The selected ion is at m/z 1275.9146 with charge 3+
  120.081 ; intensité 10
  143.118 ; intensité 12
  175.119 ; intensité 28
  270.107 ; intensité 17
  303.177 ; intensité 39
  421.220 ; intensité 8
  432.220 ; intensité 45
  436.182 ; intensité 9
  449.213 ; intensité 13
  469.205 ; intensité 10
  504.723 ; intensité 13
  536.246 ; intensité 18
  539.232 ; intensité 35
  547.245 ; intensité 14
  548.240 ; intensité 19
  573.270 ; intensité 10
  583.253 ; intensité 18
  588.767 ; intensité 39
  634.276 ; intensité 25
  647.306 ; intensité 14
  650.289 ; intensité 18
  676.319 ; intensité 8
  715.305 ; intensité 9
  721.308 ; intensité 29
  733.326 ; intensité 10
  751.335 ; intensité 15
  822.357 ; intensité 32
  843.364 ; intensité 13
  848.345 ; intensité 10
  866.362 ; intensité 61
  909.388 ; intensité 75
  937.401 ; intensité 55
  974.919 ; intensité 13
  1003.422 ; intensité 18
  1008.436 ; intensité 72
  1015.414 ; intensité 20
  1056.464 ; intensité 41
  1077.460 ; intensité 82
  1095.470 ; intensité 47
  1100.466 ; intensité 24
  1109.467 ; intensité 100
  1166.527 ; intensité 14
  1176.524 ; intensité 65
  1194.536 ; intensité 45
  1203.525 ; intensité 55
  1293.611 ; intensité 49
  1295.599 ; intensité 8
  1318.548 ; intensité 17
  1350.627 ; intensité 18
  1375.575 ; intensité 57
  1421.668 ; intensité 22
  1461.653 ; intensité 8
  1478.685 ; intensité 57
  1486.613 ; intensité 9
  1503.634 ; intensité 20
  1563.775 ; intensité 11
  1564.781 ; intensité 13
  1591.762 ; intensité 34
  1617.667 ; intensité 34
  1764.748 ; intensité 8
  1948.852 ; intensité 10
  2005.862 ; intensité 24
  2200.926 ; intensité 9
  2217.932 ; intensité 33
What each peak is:
| m/z | ion |
|---|---|
| 120.081 | Imm-F |
| 175.119 | y1 |
| 270.107 | int(PDG) |
| 303.177 | y2 |
| 432.220 | y3 |
| 449.213 | b4-NH3 |
| 469.205 | b9-NH3++ |
| 504.723 | b10-NH3++ |
| 536.246 | b5-NH3 |
| 547.245 | y4 |
| 548.240 | b11-NH3++ |
| 634.276 | y5 |
| 647.306 | b13-NH3++ |
| 650.289 | b6-NH3 |
| 721.308 | y6 |
| 751.335 | b7-NH3 |
| 822.357 | y7 |
| 866.362 | b8-NH3 |
| 909.388 | y8 |
| 937.401 | b9-NH3 |
| 974.919 | y17++ |
| 1003.422 | y18++ |
| 1008.436 | b10-NH3 |
| 1056.464 | y9 |
| 1095.470 | b11-NH3 |
| 1100.466 | y20-H2O++ |
| 1109.467 | y20++ |
| 1194.536 | y22++ |
| 1203.525 | y10 |
| 1293.611 | b13-NH3 |
| 1318.548 | y11 |
| 1350.627 | b14-NH3 |
| 1375.575 | y12 |
| 1421.668 | b15-NH3 |
| 1478.685 | b16-NH3 |
| 1486.613 | y13-NH3 |
| 1503.634 | y13 |
| 1591.762 | b17-NH3 |
| 1617.667 | y14 |
| 1764.748 | y15 |
| 1948.852 | y17 |
| 2005.862 | y18 |
| 2200.926 | y20-NH3 |
| 2217.932 | y20 |
Call: QVTHSNTDAASVVGAGIPDGPSFNQGDFFSTSSDEQR 99%
Calculated monoisotopic mass: 3824.7150 Da | Cleavages seen: 19 of 36 | Protein: Cell wall protein, putative (AFUA_5G08180, Q4WUE6) | Measured neutral mass: 3824.722 Da | Order taken from the database: Q1-A15, G16-I17, P18-D19, P21-S22

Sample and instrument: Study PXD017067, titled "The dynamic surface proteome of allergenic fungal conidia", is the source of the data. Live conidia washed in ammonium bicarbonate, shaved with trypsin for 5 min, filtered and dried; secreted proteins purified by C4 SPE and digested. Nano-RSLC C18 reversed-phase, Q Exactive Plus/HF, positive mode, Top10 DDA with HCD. Experimental condition: strain: CEA10; material: resting conidia. The proteins underwent trypsin digestion.